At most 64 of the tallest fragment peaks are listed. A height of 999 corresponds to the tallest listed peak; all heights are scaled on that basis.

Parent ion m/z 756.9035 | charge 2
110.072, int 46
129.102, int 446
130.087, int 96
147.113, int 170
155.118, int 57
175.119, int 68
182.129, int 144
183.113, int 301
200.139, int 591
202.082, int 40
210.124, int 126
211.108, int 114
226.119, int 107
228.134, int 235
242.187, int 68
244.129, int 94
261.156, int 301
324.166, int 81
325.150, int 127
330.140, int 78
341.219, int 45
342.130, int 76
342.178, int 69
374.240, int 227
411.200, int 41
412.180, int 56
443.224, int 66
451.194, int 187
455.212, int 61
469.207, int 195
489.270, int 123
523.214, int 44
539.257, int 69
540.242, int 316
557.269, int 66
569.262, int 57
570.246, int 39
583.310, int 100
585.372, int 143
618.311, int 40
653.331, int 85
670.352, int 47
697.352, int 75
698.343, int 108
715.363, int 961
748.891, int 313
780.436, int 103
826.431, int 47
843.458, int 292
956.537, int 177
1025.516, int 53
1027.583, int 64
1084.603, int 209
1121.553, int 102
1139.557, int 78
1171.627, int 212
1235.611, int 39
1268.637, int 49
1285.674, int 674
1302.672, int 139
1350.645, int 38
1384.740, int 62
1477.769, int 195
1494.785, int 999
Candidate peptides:
* QVNSGALKPEDLNK (0.99)
Modifications: none; Precursor error: -1.3 ppm; Share of listed intensity explained: 69%; Bond coverage: 13 of 13; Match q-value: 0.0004; From protein: Gfo/Idh/MocA-like oxidoreductase N-terminal domain-containing protein (BJF96_g6071, A0A2J8C1F0); Taxon: Verticillium dahliae; Order not shown by the fragments: none
Fragment annotation: y6 at 715.363; y12 at 1285.674; a2 at 200.139; y1-H2O at 129.102; b6-NH3 at 540.242; y2 at 261.156; y7 at 843.458; b2 at 228.134; y3 at 374.240; y11 at 1171.627; y10 at 1084.603; b5-NH3 at 469.207; y8 at 956.537; y1 at 147.113; b3-NH3 at 325.150; b2-H2O at 210.124; y4 at 489.270; b2-NH3 at 211.108; y6-NH3 at 698.343; b8-H2O at 780.436; b11-H2O at 1121.553; y1-NH3 at 130.087; y2-NH3 at 244.129; b7-NH3 at 653.331; b3-H2O at 324.166; NSGA internal at 330.140; PED internal at 342.130; y6-H2O at 697.352; b3 at 342.178; b6-H2O at 539.257; LK internal at 242.187; b6 at 557.269; y9 at 1027.583; y13 at 1384.740; PEDL internal at 455.212; b4-NH3 at 412.180; y12-NH3 at 1268.637; y7-NH3 at 826.431; b7 at 670.352; b4-H2O at 411.200; NS internal at 202.082; y5 at 618.311

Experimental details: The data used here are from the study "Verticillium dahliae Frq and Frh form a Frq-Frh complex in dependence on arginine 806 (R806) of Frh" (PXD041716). The origin of the sample is Verticillium dahliae JR2. Proteins were subjected to digestion with trypsin. Tandem mass spectra were obtained on Q Exactive HF. Processing: isotope clusters collapsed and converted to charge 1; other peaks left as measured.